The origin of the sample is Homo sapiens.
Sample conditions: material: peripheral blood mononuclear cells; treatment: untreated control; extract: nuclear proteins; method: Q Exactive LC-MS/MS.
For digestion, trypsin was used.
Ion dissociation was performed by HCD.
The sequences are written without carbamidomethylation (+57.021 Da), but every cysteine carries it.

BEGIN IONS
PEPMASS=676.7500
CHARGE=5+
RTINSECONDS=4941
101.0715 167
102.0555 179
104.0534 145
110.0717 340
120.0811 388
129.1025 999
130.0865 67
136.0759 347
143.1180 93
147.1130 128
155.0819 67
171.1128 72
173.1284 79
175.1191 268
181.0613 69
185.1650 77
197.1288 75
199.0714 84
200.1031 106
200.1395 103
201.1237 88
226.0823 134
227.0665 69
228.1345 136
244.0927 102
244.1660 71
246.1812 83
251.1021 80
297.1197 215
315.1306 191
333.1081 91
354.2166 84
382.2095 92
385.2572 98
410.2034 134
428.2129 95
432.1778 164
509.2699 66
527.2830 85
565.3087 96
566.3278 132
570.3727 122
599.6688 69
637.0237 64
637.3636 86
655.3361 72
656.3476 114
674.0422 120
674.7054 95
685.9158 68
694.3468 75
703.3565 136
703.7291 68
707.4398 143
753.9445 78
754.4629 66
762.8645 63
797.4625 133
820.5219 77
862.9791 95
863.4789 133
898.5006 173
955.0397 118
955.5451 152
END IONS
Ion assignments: 175.1191 (y1), 385.2572 (y3), 570.3727 (y5), 707.4398 (y6), 354.2166 (y6^2), 820.5219 (y7), 753.9445 (y13^2), 797.4625 (y14^2), 862.9791 (y15^2), 898.5006 (y16^2), 955.0397 (y17^2), 637.0237 (y17^3), 244.0927 (b2), 315.1306 (b3), 428.2129 (b4), 527.2830 (b5), 655.3361 (b6), 226.0823 (b2-H2O), 227.0665 (b2-NH3), 297.1197 (b3-H2O), 410.2034 (b4-H2O), 509.2699 (b5-H2O), 102.0555 (a1), 101.0715 (imm(Q)), 104.0534 (imm(M)), 110.0717 (imm(H)), 637.3636 (y17^3+i), 863.4789 (y15^2+i), 955.5451 (y17^2+i)
Proposed peptides:
1. ENALVQMADGNQAQLAMSHLNGHKLHGKPIR at M+1 [45%]
2. ENALVQMADGN[Deamidated]QAQLAMSHLNGHKLHGKPIR [20%]
3. ENALVQMADGNQ[Deamidated]AQLAMSHLNGHKLHGKPIR [10%]
4. ENALVQMADGNQAQ[Deamidated]LAMSHLNGHKLHGKPIR [10%]
Source protein: Polypyrimidine tract-binding protein 1 (PTBP1, P26599); Protein's organism: Homo sapiens; Observed mass: 3378.714 Da (M+1 peak)